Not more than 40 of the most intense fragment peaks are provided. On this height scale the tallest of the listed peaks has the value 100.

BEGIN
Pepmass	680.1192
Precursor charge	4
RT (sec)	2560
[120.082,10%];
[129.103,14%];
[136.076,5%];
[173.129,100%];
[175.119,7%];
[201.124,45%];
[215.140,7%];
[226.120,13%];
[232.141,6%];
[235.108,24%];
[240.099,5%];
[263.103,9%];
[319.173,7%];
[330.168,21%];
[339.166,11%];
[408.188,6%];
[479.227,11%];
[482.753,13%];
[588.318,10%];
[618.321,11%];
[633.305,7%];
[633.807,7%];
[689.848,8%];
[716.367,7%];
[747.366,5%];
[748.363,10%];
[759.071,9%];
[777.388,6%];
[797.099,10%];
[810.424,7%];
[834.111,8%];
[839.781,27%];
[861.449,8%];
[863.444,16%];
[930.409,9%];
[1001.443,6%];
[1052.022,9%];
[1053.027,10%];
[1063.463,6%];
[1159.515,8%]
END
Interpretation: TVEINGEKVKLQIWDTAGQERFR (probable, 90%)
PTMs: none | Bond coverage: 9 of 22 | Precursor neutral mass: 2716.448 Da | Residues whose order the peaks leave open: T1-V2, N5-K10, L11-Q12, W14-D15, A17-F22
Identified fragments:
120.082	imm F
173.129	a2
175.119	y1
201.124	b2
330.168	b3
482.753	y8^2
633.305	y10^2
633.807	y10^2 13C
689.848	y11^2
759.071	y19^3
810.424	y13^2
839.781	y21^3
863.444	y7

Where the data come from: Species: Homo sapiens. Proteins were proteolysed with trypsin. Fragmentation was carried out by HCD.